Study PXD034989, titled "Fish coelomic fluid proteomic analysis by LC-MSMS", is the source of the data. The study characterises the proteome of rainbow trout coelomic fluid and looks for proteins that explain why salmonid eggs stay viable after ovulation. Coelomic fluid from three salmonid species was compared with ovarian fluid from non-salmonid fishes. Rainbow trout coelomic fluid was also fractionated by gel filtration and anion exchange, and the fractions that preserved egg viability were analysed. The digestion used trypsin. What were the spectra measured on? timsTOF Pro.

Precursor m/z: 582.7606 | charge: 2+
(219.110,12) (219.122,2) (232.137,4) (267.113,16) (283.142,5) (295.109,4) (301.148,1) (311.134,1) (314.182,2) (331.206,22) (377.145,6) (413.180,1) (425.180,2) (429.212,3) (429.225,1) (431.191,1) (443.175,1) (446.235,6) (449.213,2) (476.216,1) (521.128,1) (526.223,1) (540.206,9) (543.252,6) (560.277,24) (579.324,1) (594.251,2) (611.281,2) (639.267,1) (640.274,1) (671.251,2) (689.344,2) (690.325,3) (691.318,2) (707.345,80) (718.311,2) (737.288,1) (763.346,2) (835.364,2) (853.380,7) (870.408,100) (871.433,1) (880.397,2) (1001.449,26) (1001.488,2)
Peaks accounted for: 232.137 y2, 267.113 a2, 295.109 b2, 314.182 y3-NH3, 331.206 y3, 377.145 int. FND, 425.180 int. YFN, 429.212 y4-NH3, 446.235 y4, 476.216 int. FNDV, 540.206 int. YFND, 543.252 y5-NH3, 560.277 y5, 689.344 y6-H2O, 690.325 y6-NH3, 707.345 y6, 853.380 y7-NH3, 870.408 y7, 1001.449 y8
Rank 1: YMYFNDVGR (confidence 99%)
PTMs: none | Formula: C53H73N13O15S | Theoretical neutral mass: 1163.5070 Da | Error: -0.3 ppm | Matched intensity: 85% | Backbone bonds with an ion: 7 of 8 | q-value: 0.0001 | Measured neutral mass: 1163.507 Da | Order taken from the database: G8-R9